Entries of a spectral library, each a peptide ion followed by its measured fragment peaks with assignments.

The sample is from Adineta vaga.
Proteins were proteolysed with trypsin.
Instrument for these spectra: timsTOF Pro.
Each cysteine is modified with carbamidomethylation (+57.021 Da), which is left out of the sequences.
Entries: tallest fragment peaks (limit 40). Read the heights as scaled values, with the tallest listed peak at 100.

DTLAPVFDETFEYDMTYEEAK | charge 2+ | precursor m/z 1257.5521
[312.153,15.4] "b3-H2O",
[312.193,5.1],
[330.165,8.2] "b3",
[344.198,3.7] "int. PVF",
[401.205,32.3] "b4",
[459.226,6.2] "int. PVFD",
[476.240,10.6] "y4",
[477.234,4.9],
[498.253,14.9] "b5",
[569.332,5.4] "a6",
[597.325,18.9] "b6",
[632.309,4.0],
[639.299,11.0] "y5",
[659.301,5.0],
[689.317,3.6] "int. PVFDET",
[740.347,7.9] "y6",
[744.392,22.2] "b7",
[745.414,4.5],
[859.417,7.9] "b8",
[872.384,4.1],
[965.420,6.6],
[986.420,10.7] "y8",
[988.468,7.1] "b9",
[1048.944,4.8] "y17-NH3^2",
[1057.447,62.4] "y17^2",
[1057.950,100.0] "y17^2 M+1",
[1089.518,10.0] "b10",
[1092.971,31.9] "y18^2",
[1236.578,5.8] "b11",
[1248.531,3.5],
[1248.550,6.4] "p-H2O^2",
[1249.548,11.1],
[1250.097,5.4],
[1259.663,4.9],
[1260.083,9.1],
[1278.506,5.3] "y10",
[1279.534,3.6],
[1283.599,5.1],
[1283.661,3.6],
[1365.623,6.2] "b12"
Confidence in the match: near certain

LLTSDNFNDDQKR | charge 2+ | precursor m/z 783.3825
[328.223,1.6] "b3",
[372.225,8.7],
[431.274,2.1] "y3",
[443.262,3.4],
[530.284,1.7] "b5",
[546.302,3.0] "y4",
[580.348,1.5],
[599.826,1.7],
[619.775,4.2] "y10^2",
[644.338,5.6],
[661.328,2.2] "y5",
[661.784,1.8] "y11-NH3^2",
[662.292,2.3],
[664.850,2.2],
[670.298,9.4] "y11^2",
[712.399,4.2],
[726.839,3.6] "y12^2",
[728.364,1.6],
[745.384,7.7],
[773.386,1.7] "b7-H2O",
[774.381,3.1] "p-H2O^2",
[774.871,6.4] "p-NH3^2",
[775.368,10.8] "y6",
[776.922,7.7],
[785.435,100.0],
[825.486,3.6],
[858.468,2.5],
[922.441,4.5] "y7",
[926.534,1.8],
[973.498,4.4],
[1013.563,1.6],
[1036.486,3.2] "y8",
[1037.477,2.3],
[1101.555,4.3],
[1151.505,3.1] "y9",
[1198.640,3.6],
[1215.600,3.3],
[1238.542,2.9] "y10",
[1328.679,3.6],
[1339.585,5.2] "y11"
Confidence in the match: near certain

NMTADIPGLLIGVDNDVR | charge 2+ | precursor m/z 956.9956
[230.113,8.1],
[288.121,10.8] "int. TAD",
[347.138,7.1] "b3",
[381.251,6.5] "int. IPGL",
[400.164,7.1] "b4-H2O",
[418.171,8.8] "b4",
[419.165,5.7],
[503.256,9.0] "y4",
[515.191,26.1] "b5-H2O",
[515.249,8.1],
[516.176,10.1] "b5-NH3",
[533.203,61.8] "b5",
[570.289,10.9],
[600.275,5.9] "y5-H2O",
[601.269,28.5],
[611.250,14.0],
[618.291,46.5] "y5",
[628.277,19.7] "b6-H2O",
[629.270,23.9] "b6-NH3",
[630.264,12.4],
[634.351,18.1] "y12^2",
[646.260,6.8],
[646.288,63.6] "b6",
[655.842,8.2],
[709.337,5.8],
[717.355,5.5] "y6",
[751.380,6.3],
[774.374,37.6] "y7",
[887.456,18.4] "y8",
[935.422,5.6],
[948.434,12.5],
[948.994,9.9],
[949.978,5.6],
[958.945,25.0],
[959.963,9.3],
[1000.540,15.7] "y9",
[1026.529,14.1] "b10",
[1033.588,6.0],
[1259.621,7.0],
[1267.703,100.0] "y12"
Confidence in the match: near certain

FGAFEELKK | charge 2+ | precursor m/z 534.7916
[242.187,13.3],
[257.197,12.9] "y2-H2O",
[276.133,11.7] "b3",
[347.229,8.7],
[397.226,18.5] "y6^2",
[406.164,15.0] "int. FEE",
[417.169,9.2],
[433.249,11.8],
[458.308,17.3],
[473.242,11.3],
[477.202,16.1] "int. AFEE",
[487.265,8.1],
[500.324,8.5],
[506.221,8.2],
[517.338,21.9] "y4",
[518.341,22.0],
[529.345,29.6],
[547.311,29.7],
[590.281,11.2],
[628.366,9.5] "y5-H2O",
[635.277,10.5],
[646.381,67.1] "y5",
[647.303,15.9],
[658.386,70.7],
[688.401,8.2],
[694.381,16.2],
[729.428,35.7],
[755.395,13.4],
[793.409,8.2],
[793.447,64.2] "y6",
[809.404,53.3],
[843.430,9.8],
[844.457,52.4],
[864.487,43.8] "y7",
[866.484,13.8],
[915.487,22.0],
[921.507,100.0] "y8",
[939.474,20.3],
[972.510,61.5],
[973.531,8.5]
Confidence in the match: near certain

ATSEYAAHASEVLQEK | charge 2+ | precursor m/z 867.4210
[258.141,17.4] "y2-H2O",
[276.154,15.5] "y2",
[371.156,21.3] "b4-H2O",
[387.189,43.6] "y3-NH3",
[389.169,23.2] "b4",
[404.215,46.6] "y3",
[451.182,20.5] "int. SEYA",
[460.208,16.9],
[517.299,53.9] "y4",
[524.237,50.9] "a5",
[534.225,19.5] "b5-H2O",
[552.228,23.6] "b5",
[591.809,17.7] "y11^2",
[595.276,20.7] "a6",
[605.258,24.2] "b6-H2O",
[616.369,39.7] "y5",
[623.270,57.4] "b6",
[624.265,14.3],
[673.343,66.6] "y12^2",
[676.296,27.3] "b7-H2O",
[694.307,47.8] "b7",
[737.862,16.8] "y13^2",
[738.364,23.1] "y13^2 M+1",
[745.414,19.9] "y6",
[781.378,45.7] "y14^2",
[782.393,16.8],
[831.362,68.8] "b8",
[832.445,71.2] "y7",
[836.425,18.5],
[858.419,57.1] "p-H2O^2",
[858.916,76.5] "p-NH3^2",
[902.402,57.9] "b9",
[903.477,84.4] "y8",
[1040.535,100.0] "y9",
[1111.570,59.1] "y10",
[1118.478,16.8] "b11",
[1119.469,18.8],
[1182.611,38.8] "y11",
[1217.550,37.0] "b12",
[1330.634,16.4] "b13"
Confidence in the match: near certain

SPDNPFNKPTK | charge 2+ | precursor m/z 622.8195
[282.107,9.8] "b3-H2O",
[300.121,30.2] "b3",
[327.132,18.2] "int. PDN",
[345.214,38.3] "y3",
[359.169,9.7] "int. NPF",
[369.140,10.0],
[386.169,11.2] "a4",
[397.135,9.6] "b4-NH3",
[414.163,27.6] "b4",
[416.241,13.2] "y7^2",
[470.241,9.5],
[473.257,15.0] "y8^2",
[473.303,12.1],
[500.736,11.5],
[530.775,12.8] "y9^2",
[565.785,11.9],
[570.789,26.2] "y10-NH3^2",
[579.299,22.5] "y10^2",
[579.804,39.1],
[587.347,21.4] "y5",
[600.396,11.4],
[613.324,10.8],
[613.820,13.0],
[614.306,46.1] "p-NH3^2",
[668.364,7.8],
[691.330,16.1],
[734.420,23.0] "y6",
[779.355,20.0],
[804.407,7.7],
[805.416,16.5],
[814.446,7.8] "y7-NH3",
[831.472,100.0] "y7",
[890.383,9.4],
[900.426,17.0] "b8",
[907.408,17.4],
[945.518,28.7] "y8",
[1020.493,20.6],
[1047.527,13.0],
[1060.545,14.5] "y9",
[1061.533,17.5]
Confidence in the match: near certain